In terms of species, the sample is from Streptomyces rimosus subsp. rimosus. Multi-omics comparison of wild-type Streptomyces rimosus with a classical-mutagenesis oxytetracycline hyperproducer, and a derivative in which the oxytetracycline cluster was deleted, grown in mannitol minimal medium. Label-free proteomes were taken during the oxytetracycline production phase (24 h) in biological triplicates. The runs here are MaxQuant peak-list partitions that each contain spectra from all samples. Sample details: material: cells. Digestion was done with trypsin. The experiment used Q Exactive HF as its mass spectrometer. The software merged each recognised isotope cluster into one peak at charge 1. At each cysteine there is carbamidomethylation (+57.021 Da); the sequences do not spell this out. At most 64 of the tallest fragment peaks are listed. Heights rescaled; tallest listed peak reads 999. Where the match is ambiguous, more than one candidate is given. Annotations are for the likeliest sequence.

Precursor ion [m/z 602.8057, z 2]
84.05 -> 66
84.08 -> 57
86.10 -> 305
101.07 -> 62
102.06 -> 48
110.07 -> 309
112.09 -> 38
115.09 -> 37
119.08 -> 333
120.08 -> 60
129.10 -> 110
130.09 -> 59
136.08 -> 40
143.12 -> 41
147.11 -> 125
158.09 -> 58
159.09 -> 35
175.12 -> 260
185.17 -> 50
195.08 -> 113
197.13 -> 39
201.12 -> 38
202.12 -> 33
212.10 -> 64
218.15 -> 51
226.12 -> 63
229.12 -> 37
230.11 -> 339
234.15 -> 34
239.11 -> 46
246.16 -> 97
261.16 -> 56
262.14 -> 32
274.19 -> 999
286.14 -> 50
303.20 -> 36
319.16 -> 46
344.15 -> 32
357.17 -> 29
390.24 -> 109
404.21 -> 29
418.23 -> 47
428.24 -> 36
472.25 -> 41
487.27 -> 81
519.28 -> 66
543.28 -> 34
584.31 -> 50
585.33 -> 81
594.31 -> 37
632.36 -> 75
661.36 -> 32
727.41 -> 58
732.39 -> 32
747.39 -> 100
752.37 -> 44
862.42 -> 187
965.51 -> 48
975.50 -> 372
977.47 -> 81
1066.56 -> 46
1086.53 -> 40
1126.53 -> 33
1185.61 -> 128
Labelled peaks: 147.11 y1; 303.20 y3; 390.24 y4; 519.28 y5; 632.36 y6; 747.39 y7; 862.42 y8; 975.50 y9; 230.11 b2; 129.10 y1-H2O; 130.09 y1-NH3; 1086.53 y10-NH3; 543.28 y10-H2O++; 212.10 b2-H2O; 202.12 a2; 344.15 int LDD; 84.05 E-H2O immonium; 84.08 K-NH3 immonium; 86.10 L/I immonium; 101.07 Q immonium; 102.06 E immonium
Top candidate: TQLDDLESGVK, 99%
Formula: C50H85N13O21; Calculated monoisotopic mass: 1203.5983 Da; Mass error: -1.2 ppm; Intensity explained: 37%; Backbone bonds with an ion: 8 of 10; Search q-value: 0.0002; Protein: ESAT-6-like protein (esxA, A0ABY3YXD0); Stretches of unproven order: T1-Q2, G9-V10